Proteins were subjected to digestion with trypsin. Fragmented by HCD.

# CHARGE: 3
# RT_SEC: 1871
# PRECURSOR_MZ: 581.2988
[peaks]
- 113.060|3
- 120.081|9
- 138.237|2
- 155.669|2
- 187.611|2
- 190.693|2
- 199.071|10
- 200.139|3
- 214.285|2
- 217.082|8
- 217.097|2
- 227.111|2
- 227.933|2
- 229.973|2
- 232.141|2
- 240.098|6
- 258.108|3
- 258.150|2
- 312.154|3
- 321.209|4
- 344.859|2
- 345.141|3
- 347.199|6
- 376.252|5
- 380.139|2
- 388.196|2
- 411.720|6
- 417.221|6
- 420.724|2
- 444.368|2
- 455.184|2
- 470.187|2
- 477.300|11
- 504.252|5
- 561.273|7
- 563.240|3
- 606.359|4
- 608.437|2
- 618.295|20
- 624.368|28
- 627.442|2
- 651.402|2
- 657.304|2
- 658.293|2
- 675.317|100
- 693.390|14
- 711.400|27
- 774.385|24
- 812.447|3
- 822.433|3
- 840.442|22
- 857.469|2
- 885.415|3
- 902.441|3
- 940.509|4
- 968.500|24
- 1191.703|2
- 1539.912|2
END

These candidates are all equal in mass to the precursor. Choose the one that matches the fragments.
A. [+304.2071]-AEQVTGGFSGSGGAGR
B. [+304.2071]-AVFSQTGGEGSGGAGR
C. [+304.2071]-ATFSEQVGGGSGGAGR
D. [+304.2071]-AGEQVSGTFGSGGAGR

Chosen: C ([+304.2071]-ATFSEQVGGGSGGAGR). b and y ions matched: 5 for A, 5 for B, 14 for C and 5 for D.

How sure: high
Explained peaks:
mz,ion
120.081,imm F
199.071,internal SE-H2O
217.082,internal SE
232.141,y2
240.098,internal EQ-H2O
258.108,internal EQ
345.141,internal SEQ
376.252,b1
417.221,y5
477.300,b2
504.252,y6
561.273,y7
606.359,b3-H2O
618.295,y8
624.368,b3
657.304,y9-H2O
658.293,y9-NH3
675.317,y9
693.390,b4-H2O
711.400,b4
774.385,y10
812.447,a5
822.433,b5-H2O
840.442,b5
885.415,y11-NH3
902.441,y11
940.509,a6
968.500,b6